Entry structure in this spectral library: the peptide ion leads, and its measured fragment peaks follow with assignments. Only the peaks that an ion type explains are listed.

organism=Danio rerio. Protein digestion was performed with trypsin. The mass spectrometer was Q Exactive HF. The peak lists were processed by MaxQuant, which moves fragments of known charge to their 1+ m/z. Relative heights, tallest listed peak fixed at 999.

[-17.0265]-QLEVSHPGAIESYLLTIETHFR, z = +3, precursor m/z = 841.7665
175.1187 113 y1
187.1439 71 int. LT-CO
197.1284 92 a2
199.1805 67 int. LL-CO
201.1235 116 int. EV-CO
215.1396 334 int. LT
225.1232 66 b2
227.1766 45 int. LL
229.1190 59 int. EV
243.1343 136 int. LE
322.1869 59 y2
354.1671 65 b3
401.7121 47 y6++
452.2350 83 y7++
560.2945 175 y4
616.2988 45 b12++
688.8246 48 b13-H2O++
689.3361 483 y5
802.4206 330 y6
903.4680 999 y7
923.9781 93 y16++
1015.5218 169 b10
1016.5521 726 y8
1129.6379 128 y9
1144.5637 106 b11
1213.5859 389 b12-H2O
1231.5996 156 b12
1376.6481 157 b13-H2O
1379.7250 59 y11
1394.6718 395 b13
1507.7352 214 b14
ID confidence: 99%

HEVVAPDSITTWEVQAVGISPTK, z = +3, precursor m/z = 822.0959
185.0927 124 int. SP
228.1345 79 int. VQ
267.1087 173 b2
288.1344 99 int. TW
299.1723 70 int. VQA
316.1286 150 int. WE
345.2140 512 y3
348.1647 65 b3-H2O
366.1772 104 b3
432.2462 999 y4
465.2445 255 b4
465.7381 65 b9-H2O++
525.2650 87 b10++
536.2839 643 b5
602.3525 593 y6
701.4195 410 y7
748.3649 118 b7
772.4603 388 y8
817.3852 260 b8-H2O
835.3969 408 b8
883.4858 195 y9-NH3
900.5195 419 y9
948.4784 373 b9
999.5868 561 y10
1031.5157 338 b10-H2O
1049.5258 206 b10
1128.6155 569 y11
1132.5660 698 b11-H2O
1150.5754 347 b11
1314.7163 344 y12
1318.6471 189 b12-H2O
1336.6560 94 b12
1415.7548 88 y13
1465.6899 84 b13
1564.7518 66 b14
1763.8506 219 b16
ID confidence: 99%